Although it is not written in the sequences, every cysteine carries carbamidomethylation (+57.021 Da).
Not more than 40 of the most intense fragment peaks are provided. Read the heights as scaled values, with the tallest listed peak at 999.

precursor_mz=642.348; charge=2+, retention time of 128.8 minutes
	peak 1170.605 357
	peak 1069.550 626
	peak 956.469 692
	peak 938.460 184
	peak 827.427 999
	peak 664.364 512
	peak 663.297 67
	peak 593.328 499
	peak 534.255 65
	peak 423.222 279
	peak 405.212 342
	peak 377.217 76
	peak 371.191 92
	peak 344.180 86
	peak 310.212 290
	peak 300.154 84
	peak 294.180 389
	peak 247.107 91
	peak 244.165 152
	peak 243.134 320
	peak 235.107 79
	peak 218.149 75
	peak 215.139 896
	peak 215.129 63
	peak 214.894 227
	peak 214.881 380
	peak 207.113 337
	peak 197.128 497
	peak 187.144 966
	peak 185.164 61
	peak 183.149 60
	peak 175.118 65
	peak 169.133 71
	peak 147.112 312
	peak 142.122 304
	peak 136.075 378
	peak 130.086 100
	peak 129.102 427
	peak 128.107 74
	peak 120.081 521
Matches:
1. ITLEYAGIEFK (confidence 0.99)
Explained intensity: 85%
Order not fixed by the main ion series: G7-I8
Assignments:
	peak 1170.605 357 = y10
	peak 1069.550 626 = y9
	peak 956.469 692 = y8
	peak 938.460 184 = y8-H2O
	peak 827.427 999 = y7
	peak 664.364 512 = y6
	peak 663.297 67 = ?
	peak 593.328 499 = y5
	peak 534.255 65 = ?
	peak 423.222 279 = y3
	peak 405.212 342 = y3-H2O
	peak 377.217 76 = ?
	peak 371.191 92 = int(AGIE)
	peak 344.180 86 = int(TLE)
	peak 310.212 290 = b3-H2O
	peak 300.154 84 = int(GIE)
	peak 294.180 389 = y2
	peak 247.107 91 = ?
	peak 244.165 152 = ?
	peak 243.134 320 = int(LE)
	peak 235.107 79 = int(YA)
	peak 218.149 75 = ?
	peak 215.139 896 = b2
	peak 215.129 63 = ?
	peak 214.894 227 = ?
	peak 214.881 380 = ?
	peak 207.113 337 = int(YA-CO)
	peak 197.128 497 = b2-H2O
	peak 187.144 966 = a2
	peak 185.164 61 = ?
	peak 183.149 60 = ?
	peak 175.118 65 = ?
	peak 169.133 71 = ?
	peak 147.112 312 = y1
	peak 142.122 304 = ?
	peak 136.075 378 = immonium Y
	peak 130.086 100 = y1-NH3
	peak 129.102 427 = y1-H2O
	peak 128.107 74 = ?
	peak 120.081 521 = immonium F

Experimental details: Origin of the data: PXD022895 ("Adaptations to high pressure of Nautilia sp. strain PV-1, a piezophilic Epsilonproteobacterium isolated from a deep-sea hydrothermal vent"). The sample was prepared from Nautilia sp. PV-1. Sample details: strain: PV-1; material: cells; genome: NZ_CP026530. Enzyme: trypsin. Recorded on Q Exactive HF.